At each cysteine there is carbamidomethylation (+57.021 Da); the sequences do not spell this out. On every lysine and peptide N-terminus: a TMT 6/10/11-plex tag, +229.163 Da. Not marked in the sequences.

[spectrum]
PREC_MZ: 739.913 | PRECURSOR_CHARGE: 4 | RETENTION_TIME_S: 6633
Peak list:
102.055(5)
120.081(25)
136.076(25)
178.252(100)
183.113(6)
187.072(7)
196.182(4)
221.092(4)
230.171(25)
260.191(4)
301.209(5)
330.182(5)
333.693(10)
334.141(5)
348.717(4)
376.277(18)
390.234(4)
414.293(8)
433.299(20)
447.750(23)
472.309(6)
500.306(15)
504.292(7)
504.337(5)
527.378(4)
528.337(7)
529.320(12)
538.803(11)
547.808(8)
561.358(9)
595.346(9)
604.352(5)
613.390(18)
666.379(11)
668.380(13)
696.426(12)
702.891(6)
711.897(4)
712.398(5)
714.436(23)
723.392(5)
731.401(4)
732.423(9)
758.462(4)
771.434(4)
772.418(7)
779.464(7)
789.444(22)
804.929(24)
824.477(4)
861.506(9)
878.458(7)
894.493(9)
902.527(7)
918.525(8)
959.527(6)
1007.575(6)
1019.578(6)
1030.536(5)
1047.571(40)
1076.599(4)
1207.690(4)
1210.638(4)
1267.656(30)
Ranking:
#1 ALDHIDLSLQSGEFVTVIGGNGAGK	0.99
Backbone bonds with an ion: 20 of 24; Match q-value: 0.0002; Protein: ABC transporter related (Dhaf_4551, B8FWQ4); Protein positions: 21-45; Taxon: Desulfitobacterium hafniense; Observed mass: 2955.623 Da; Residues whose order the peaks leave open: G12-E13, V15-V17, G20-N21
Peak assignments:
m/z 102.055: E immonium
m/z 120.081: F immonium
m/z 187.072: int GE
m/z 230.171: whole tag
m/z 301.209: b1
m/z 333.693: b4²⁺
m/z 334.141: int GEF
m/z 376.277: y1
m/z 390.234: b5²⁺
m/z 414.293: b2
m/z 433.299: y2
m/z 447.750: b6²⁺
m/z 504.292: b7²⁺
m/z 504.337: y3
m/z 529.320: b3
m/z 538.803: b8-H2O²⁺
m/z 547.808: b8²⁺
m/z 561.358: y4
m/z 595.346: b9-H2O²⁺
m/z 604.352: b9²⁺
m/z 666.379: b4
m/z 668.380: b10²⁺
m/z 702.891: b11-H2O²⁺
m/z 711.897: b11²⁺
m/z 712.398: b11²⁺ 13C
m/z 731.401: b12-H2O²⁺
m/z 732.423: y6
m/z 772.418: y7-NH3
m/z 779.464: b5
m/z 789.444: y7
m/z 804.929: b13²⁺
m/z 878.458: b14²⁺
m/z 894.493: b6
m/z 902.527: y8
m/z 1007.575: b7
m/z 1076.599: b8-H2O
m/z 1207.690: b9

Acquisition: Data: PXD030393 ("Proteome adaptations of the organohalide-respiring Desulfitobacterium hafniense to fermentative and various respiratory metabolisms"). In terms of species, the sample is from Desulfitobacterium hafniense DCB-2. Recorded for this sample: strain: DCB-2; material: cells; extract: OFF-Gel peptide fraction; fraction: 02. The digestion used trypsin. Precursors were fragmented using HCD; instrument: Orbitrap Fusion Lumos.